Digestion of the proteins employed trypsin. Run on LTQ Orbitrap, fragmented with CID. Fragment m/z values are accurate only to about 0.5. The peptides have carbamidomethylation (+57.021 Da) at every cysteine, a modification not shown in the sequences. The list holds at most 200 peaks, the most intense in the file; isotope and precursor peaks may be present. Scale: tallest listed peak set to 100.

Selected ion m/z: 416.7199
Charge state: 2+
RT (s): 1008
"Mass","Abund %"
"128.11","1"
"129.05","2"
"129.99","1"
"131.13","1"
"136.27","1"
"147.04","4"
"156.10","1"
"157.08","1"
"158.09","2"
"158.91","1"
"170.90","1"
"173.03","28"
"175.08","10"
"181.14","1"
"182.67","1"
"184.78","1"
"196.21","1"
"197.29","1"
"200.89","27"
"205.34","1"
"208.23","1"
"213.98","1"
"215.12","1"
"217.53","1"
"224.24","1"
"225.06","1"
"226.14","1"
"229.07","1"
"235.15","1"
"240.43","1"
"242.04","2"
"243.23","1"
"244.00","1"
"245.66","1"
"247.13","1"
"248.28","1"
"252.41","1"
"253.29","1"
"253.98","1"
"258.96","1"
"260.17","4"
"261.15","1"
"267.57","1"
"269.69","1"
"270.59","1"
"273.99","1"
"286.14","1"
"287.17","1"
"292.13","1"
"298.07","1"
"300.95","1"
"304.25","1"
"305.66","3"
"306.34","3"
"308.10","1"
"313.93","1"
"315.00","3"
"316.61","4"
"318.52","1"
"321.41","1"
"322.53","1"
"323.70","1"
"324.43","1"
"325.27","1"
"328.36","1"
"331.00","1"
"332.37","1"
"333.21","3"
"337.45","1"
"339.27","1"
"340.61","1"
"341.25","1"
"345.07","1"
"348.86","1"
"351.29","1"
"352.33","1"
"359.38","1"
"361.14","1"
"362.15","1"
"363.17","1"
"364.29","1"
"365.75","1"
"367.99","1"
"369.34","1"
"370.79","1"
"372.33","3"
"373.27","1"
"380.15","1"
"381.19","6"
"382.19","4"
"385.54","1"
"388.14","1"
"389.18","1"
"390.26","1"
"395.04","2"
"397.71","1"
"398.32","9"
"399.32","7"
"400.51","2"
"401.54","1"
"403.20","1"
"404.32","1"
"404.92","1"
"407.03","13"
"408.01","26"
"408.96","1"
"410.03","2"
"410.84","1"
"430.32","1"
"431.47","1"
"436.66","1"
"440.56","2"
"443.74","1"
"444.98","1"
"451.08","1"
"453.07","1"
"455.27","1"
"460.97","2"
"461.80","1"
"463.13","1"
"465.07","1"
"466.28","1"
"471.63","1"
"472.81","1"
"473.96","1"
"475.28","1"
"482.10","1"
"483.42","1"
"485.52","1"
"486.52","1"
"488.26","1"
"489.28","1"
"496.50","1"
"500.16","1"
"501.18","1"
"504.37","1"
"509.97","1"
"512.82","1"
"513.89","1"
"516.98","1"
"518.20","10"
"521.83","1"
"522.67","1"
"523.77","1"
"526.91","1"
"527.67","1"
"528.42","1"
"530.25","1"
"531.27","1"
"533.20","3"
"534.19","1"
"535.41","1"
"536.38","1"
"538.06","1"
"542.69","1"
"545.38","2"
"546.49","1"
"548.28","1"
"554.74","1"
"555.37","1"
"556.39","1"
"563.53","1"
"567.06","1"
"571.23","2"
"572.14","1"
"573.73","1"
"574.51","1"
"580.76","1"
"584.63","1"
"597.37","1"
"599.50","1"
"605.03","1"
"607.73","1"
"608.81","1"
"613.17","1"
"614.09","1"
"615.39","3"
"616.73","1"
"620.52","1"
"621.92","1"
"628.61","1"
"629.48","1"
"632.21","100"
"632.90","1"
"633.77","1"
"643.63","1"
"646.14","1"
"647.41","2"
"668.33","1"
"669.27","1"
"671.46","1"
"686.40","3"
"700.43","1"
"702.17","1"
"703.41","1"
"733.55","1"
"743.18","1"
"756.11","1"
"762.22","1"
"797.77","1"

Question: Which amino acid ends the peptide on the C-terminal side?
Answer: Lysine [K].

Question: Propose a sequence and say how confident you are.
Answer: SLNGQWK - high

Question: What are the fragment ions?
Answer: 632.21 = y5, 173.03 = a2, 200.89 = b2, 518.20 = y4, 316.61 = y5++, 147.04 = y1, 372.33 = b4, 686.40 = b6, 333.21 = y2

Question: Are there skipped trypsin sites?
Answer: Zero missed sites.

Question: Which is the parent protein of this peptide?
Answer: beta-galactosidase (Amuc_0824, B2UQC2), residues 79 to 85.

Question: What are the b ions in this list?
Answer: b2, b4 and b6.

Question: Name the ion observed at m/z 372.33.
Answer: m/z 372.33 is labelled b4, which refers to the first 4 residues (SLNG), charge 1+.